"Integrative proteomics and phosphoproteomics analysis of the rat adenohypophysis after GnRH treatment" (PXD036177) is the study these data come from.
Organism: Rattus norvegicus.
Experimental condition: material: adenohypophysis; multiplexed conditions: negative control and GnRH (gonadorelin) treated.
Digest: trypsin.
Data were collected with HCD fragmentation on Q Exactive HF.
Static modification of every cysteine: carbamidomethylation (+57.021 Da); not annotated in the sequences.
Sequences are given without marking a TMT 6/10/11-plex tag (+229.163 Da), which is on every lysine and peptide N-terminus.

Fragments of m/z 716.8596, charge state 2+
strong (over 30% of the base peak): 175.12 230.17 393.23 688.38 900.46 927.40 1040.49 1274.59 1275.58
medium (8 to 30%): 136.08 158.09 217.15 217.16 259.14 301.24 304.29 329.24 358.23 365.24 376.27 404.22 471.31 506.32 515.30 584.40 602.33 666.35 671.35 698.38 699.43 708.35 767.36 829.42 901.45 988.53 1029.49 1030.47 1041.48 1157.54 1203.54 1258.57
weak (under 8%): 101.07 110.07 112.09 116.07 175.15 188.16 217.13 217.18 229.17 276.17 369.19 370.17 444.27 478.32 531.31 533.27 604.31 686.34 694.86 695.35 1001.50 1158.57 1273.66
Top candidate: YICYAEQTR (99%)
PTMs: only the fixed ones | Molecular formula: C60[13C]4H98N15[15N]O19S | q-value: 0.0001 | Protein match: 5'-nucleotidase domain containing 3 (Nt5dc3, D3ZAI6) | Precursor neutral mass: 1431.705 Da | Order not shown by the fragments: none
Assignments: 101.07 (immonium Q), 112.09 (immonium R-17), 136.08 (immonium Y), 158.09 (y1-17), 175.12 (y1), 230.17 (tag ion), 259.14 (y2-17), 276.17 (y2), 365.24 (a1), 393.23 (b1), 404.22 (y3), 478.32 (a2), 506.32 (b2), 533.27 (y4), 604.31 (y5), 666.35 (b3), 708.35 (precursor-17^2+), 767.36 (y6), 829.42 (b4), 900.46 (b5), 927.40 (y7), 1001.50 (a6), 1029.49 (b6), 1040.49 (y8), 1157.54 (b7)